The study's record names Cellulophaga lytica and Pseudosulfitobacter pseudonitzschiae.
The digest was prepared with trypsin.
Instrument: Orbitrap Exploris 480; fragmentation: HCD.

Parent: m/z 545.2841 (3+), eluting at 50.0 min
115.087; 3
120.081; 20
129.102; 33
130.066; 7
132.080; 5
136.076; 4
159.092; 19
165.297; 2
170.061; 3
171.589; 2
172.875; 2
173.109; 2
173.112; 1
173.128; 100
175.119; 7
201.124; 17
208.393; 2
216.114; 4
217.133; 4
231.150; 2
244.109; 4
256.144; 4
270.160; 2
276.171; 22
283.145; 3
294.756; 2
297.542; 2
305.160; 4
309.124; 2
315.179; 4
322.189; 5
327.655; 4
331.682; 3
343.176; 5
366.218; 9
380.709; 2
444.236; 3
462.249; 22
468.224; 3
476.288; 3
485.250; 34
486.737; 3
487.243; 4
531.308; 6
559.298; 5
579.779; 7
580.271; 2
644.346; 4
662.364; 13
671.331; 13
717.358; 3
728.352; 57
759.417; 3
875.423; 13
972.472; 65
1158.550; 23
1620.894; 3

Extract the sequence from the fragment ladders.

For precursor m/z 545.2841 and charge 3+: neutral mass 1632.830 Da.

In the y series, reading runs from the C-terminus and begins at water plus a proton (19.018):
y1 175.119: +156.101 = R
y2 322.189: +147.070 = F
y3 485.250: +163.061 = Y
y4 671.331: +186.081 = W
y5 728.352: +57.021 = G
y6 875.423: +147.071 = F
y7 972.472: +97.049 = P
y8 1158.550: +186.078 = W
Remaining mass between the last y ion and MH+: 475.29 = an open gap

With a proton (1.007) as the starting point, the b ladder from the N-terminus reads:
b2 201.124: +200.117 = a gap that fits L/I + S, or T + V (order open)
b4 476.288: +275.164 = a gap that fits F + K (order open)
b5 662.364: +186.076 = W
b6 759.417: +97.053 = P

That gives [200.117][275.164]WPFGWYFR; these steps do not settle the rest.

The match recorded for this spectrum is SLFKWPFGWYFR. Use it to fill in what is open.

The gap of 200.117 is SL, calculated 200.116.
The gap of 275.164 is FK, calculated 275.163.
Calculated mass 1632.824 Da; observed 1632.830 Da.

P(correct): 0.99
Identified fragments:
| m/z | ion |
|---|---|
| 175.119 | y1 |
| 322.189 | y2 |
| 485.250 | y3 |
| 671.331 | y4 |
| 728.352 | y5 |
| 875.423 | y6 |
| 972.472 | y7 |
| 486.737 | y7 2+ |
| 1158.550 | y8 |
| 579.779 | y8 2+ |
| 717.358 | y10 2+ |
| 201.124 | b2 |
| 476.288 | b4 |
| 662.364 | b5 |
| 331.682 | b5 2+ |
| 759.417 | b6 |
| 305.160 | y2-NH3 |
| 468.224 | y3-NH3 |
| 327.655 | y4-NH3 2+ |
| 644.346 | b5-H2O |
| 173.128 | a2 |
| 216.114 | int(GW-CO) |
| 244.109 | int(GW) |
| 276.171 | int(FK) |
| 315.179 | int(KW) |
| 462.249 | int(FKW) |
| 120.081 | F immonium |
| 136.076 | Y immonium |
| 159.092 | W immonium |